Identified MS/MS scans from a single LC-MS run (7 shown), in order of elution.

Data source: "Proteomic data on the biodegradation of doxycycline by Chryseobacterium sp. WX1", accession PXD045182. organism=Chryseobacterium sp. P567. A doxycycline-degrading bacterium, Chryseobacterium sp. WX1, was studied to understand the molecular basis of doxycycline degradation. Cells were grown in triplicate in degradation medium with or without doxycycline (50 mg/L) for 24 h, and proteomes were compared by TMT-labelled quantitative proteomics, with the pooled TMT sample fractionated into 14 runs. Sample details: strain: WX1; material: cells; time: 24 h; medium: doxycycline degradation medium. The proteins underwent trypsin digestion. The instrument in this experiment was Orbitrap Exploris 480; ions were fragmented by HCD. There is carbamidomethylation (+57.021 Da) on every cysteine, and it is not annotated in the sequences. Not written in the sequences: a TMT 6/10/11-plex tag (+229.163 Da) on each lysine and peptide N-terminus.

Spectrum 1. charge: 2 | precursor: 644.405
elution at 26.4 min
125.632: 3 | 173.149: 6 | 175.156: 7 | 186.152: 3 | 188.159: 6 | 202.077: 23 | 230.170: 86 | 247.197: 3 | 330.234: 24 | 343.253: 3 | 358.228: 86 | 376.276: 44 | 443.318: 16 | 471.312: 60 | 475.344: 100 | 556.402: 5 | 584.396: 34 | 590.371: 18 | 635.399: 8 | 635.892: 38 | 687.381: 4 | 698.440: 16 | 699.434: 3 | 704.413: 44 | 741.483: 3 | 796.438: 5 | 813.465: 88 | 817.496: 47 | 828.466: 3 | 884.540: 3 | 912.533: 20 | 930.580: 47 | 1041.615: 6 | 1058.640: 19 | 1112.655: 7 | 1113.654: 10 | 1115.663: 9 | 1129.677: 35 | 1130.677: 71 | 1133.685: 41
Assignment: QIINDVK, 99%
Measured neutral mass: 1286.795 Da
Fragment ions: 230.170 is intact tag, 330.234 is a1, 358.228 is b1, 376.276 is y1, 443.318 is a2, 471.312 is b2, 475.344 is y2, 556.402 is a3, 584.396 is b3, 590.371 is y3, 635.399 is p-H2O^2, 635.892 is p-NH3^2, 687.381 is y4-NH3, 698.440 is b4, 704.413 is y4, 796.438 is b5-NH3, 813.465 is b5, 817.496 is y5, 884.540 is a6, 912.533 is b6, 930.580 is y6

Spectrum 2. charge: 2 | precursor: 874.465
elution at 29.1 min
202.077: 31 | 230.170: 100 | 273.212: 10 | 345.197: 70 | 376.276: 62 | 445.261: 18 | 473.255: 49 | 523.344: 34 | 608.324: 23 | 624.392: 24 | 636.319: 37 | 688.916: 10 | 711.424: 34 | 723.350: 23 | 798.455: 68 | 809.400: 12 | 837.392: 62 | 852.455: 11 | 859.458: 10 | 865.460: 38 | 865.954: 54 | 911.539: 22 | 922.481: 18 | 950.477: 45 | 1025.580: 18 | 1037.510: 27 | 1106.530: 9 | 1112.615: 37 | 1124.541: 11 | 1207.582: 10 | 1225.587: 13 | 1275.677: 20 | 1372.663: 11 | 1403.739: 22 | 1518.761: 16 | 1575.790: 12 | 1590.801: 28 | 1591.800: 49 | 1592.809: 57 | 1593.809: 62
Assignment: DQYSNISSTFK, 99%
Measured neutral mass: 1746.915 Da
Fragment ions: 230.170 is intact tag, 345.197 is b1, 376.276 is y1, 445.261 is a2, 473.255 is b2, 523.344 is y2, 608.324 is a3, 624.392 is y3, 636.319 is b3, 711.424 is y4, 723.350 is b4, 798.455 is y5, 809.400 is a5, 837.392 is b5, 865.460 is p-H2O^2, 865.954 is p-NH3^2, 911.539 is y6, 922.481 is a6, 950.477 is b6, 1025.580 is y7, 1037.510 is b7, 1106.530 is b8-H2O, 1112.615 is y8, 1124.541 is b8, 1207.582 is b9-H2O, 1225.587 is b9, 1275.677 is y9, 1372.663 is b10, 1403.739 is y10

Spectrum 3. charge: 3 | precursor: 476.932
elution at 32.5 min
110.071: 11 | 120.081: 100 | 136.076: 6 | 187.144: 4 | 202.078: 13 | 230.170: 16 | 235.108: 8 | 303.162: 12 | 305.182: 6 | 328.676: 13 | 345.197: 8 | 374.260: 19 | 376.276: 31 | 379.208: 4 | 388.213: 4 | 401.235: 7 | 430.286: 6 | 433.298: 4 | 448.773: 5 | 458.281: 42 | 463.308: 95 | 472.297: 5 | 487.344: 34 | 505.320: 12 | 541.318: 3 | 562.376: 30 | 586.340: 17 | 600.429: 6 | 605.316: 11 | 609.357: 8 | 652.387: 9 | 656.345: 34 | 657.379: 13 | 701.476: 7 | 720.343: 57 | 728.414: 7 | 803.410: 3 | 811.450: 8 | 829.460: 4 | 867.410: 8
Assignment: DIM[Oxidation]DFVSK, 99%
Measured neutral mass: 1427.774 Da
Fragment ions: 120.081 is imm. F, 230.170 is intact tag, 345.197 is b1, 376.276 is y1, 430.286 is a2, 458.281 is b2, 463.308 is y2, 541.318 is b3-CH4SO, 562.376 is y3, 605.316 is b3, 656.345 is b4-CH4SO, 720.343 is b4, 803.410 is b5-CH4SO, 867.410 is b5

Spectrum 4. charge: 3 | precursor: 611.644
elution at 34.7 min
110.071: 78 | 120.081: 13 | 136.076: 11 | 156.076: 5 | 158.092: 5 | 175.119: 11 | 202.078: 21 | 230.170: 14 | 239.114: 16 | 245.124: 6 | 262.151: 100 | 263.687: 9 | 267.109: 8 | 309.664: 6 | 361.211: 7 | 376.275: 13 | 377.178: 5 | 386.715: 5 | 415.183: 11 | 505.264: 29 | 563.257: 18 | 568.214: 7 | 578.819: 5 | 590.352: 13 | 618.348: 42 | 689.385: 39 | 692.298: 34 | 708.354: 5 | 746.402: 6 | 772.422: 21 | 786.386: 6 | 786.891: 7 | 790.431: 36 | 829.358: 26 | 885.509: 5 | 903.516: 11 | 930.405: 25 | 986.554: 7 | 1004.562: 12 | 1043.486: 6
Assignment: MSGIATLTHEWDSR, 99%
Measured neutral mass: 1831.910 Da
Fragment ions: 110.071 is imm. H, 158.092 is y1-NH3, 175.119 is y1, 230.170 is intact tag, 239.114 is internal-TH, 245.124 is y2-NH3, 262.151 is y2, 267.109 is internal-HE, 361.211 is b1, 377.178 is y3, 415.183 is y6^2, 505.264 is b3, 563.257 is y4, 568.214 is internal-HEWD, 590.352 is a4, 618.348 is b4, 689.385 is b5, 692.298 is y5, 772.422 is b6-H2O, 786.386 is b12^2, 786.891 is b12^2 13C, 790.431 is b6, 829.358 is y6, 885.509 is b7-H2O, 903.516 is b7, 930.405 is y7, 986.554 is b8-H2O, 1004.562 is b8, 1043.486 is y8

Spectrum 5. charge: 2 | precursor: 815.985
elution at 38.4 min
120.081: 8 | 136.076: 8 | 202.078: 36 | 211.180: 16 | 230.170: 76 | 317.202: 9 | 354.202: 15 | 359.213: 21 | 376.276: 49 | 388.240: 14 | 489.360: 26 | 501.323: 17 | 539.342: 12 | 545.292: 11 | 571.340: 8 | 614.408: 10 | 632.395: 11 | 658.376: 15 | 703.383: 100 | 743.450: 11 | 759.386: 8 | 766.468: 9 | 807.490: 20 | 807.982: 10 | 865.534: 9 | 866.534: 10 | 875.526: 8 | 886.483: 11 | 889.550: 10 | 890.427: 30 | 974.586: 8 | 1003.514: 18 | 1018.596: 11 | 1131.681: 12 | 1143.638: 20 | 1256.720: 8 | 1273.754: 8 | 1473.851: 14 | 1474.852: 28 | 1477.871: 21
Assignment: EWLVEIQQK, 99%
Measured neutral mass: 1629.955 Da
Fragment ions: 230.170 is intact tag, 359.213 is b1, 376.276 is y1, 545.292 is b2, 632.395 is y3, 658.376 is b3, 886.483 is b5

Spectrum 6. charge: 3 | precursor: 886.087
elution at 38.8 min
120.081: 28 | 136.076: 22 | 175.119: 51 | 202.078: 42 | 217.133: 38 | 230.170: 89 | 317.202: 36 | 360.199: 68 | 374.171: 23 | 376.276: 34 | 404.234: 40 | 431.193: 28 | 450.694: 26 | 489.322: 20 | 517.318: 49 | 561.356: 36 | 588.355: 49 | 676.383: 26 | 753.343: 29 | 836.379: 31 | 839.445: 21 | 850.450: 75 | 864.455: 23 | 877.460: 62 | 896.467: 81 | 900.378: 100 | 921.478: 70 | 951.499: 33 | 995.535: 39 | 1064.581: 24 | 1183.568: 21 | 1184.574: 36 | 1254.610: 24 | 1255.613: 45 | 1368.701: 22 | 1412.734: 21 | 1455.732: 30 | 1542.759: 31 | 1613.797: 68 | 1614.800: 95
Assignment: GDFM[Oxidation]GM[Oxidation]PFEGMSIVGYDNAK, 90%
Measured neutral mass: 2655.239 Da
Fragment ions: 120.081 is imm. F, 136.076 is imm. Y, 230.170 is intact tag, 374.171 is internal-PFE, 376.276 is y1, 431.193 is internal-PFEG, 561.356 is y3, 676.383 is y4, 753.343 is b5, 836.379 is b6-CH4SO, 839.445 is y5, 896.467 is y6, 900.378 is b6, 995.535 is y7

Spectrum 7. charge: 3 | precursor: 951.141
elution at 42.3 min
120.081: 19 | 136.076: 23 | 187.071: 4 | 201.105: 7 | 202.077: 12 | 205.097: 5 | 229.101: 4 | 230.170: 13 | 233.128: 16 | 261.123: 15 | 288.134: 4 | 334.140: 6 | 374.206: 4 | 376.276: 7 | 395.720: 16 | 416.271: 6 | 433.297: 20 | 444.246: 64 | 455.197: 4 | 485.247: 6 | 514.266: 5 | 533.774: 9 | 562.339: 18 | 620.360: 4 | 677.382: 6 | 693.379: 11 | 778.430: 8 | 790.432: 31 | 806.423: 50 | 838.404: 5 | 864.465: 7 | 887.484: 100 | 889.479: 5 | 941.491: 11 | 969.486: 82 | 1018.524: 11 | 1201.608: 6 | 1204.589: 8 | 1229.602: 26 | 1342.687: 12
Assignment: SVFGGEYPYIGTFGEMPPMEGK, 99%
Measured neutral mass: 2850.401 Da
Fragment ions: 120.081 is imm. F, 136.076 is imm. Y, 187.071 is internal-GE, 201.105 is internal-MP-CO, 205.097 is internal-FG, 229.101 is internal-MP, 230.170 is intact tag, 233.128 is internal-YP-CO, 261.123 is internal-YP, 334.140 is internal-FGE, 374.206 is internal-PYI, 376.276 is y1, 395.720 is y5^2, 416.271 is b2, 433.297 is y2, 444.246 is y6^2, 455.197 is internal-EMPP, 562.339 is y3, 620.360 is b4, 677.382 is b5, 693.379 is y4, 778.430 is a6, 790.432 is y5, 806.423 is b6, 887.484 is y6, 941.491 is a7, 969.486 is b7, 1018.524 is y7, 1201.608 is a9, 1204.589 is y9, 1229.602 is b9, 1342.687 is b10